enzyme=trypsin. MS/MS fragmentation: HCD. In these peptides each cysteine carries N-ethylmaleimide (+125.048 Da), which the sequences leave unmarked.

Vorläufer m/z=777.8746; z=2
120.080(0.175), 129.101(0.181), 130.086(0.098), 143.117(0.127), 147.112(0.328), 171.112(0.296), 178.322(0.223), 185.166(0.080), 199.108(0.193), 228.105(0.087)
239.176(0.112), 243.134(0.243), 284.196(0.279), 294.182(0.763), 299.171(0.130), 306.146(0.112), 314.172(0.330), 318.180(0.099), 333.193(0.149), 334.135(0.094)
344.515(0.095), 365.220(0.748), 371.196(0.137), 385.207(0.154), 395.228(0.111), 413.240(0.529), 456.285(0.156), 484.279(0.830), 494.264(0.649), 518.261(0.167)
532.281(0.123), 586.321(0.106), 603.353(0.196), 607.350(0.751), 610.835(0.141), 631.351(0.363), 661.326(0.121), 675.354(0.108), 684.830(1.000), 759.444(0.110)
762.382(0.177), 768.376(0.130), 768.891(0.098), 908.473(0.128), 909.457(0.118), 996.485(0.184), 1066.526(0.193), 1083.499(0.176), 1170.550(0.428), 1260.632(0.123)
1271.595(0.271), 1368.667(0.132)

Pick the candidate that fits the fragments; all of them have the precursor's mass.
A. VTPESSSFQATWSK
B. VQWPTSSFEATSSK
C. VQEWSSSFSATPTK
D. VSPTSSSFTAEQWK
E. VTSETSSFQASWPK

Answer D: VSPTSSSFTAEQWK. How many b and y ions does each candidate match? 1 for A, 1 for B, 1 for C, 12 for D and 1 for E.

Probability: 0.99
Explained peaks:
mz,ion
120.080,Imm-F
129.101,y1-H2O
130.086,y1-NH3
147.112,y1
333.193,y2
385.207,b4
661.326,y5
684.830,y12 2+
762.382,y6
909.457,y7
996.485,y8
1083.499,y9
1170.550,y10
1271.595,y11
1368.667,y12